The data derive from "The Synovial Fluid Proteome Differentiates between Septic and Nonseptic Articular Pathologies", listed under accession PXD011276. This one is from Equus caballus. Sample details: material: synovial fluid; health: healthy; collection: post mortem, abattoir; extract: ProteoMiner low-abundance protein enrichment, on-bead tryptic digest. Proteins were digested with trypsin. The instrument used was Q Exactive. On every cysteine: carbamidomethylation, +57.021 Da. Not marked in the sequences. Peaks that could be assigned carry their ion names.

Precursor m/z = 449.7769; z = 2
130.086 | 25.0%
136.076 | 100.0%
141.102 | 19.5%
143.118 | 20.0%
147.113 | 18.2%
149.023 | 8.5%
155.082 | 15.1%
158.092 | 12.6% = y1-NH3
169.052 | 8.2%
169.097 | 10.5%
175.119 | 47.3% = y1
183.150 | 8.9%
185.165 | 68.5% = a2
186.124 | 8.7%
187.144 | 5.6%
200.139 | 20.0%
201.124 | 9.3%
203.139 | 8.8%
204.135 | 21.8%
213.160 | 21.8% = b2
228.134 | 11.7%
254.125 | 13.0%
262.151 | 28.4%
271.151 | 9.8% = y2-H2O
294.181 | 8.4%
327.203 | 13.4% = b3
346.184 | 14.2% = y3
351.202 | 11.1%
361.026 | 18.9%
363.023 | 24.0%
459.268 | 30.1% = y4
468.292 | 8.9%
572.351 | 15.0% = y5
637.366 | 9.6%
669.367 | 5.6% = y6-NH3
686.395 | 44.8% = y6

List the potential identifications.
LVNIIGNR (very strong, 99%)

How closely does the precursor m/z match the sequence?
The calculated m/z is 449.7771, so the error is -0.4 ppm.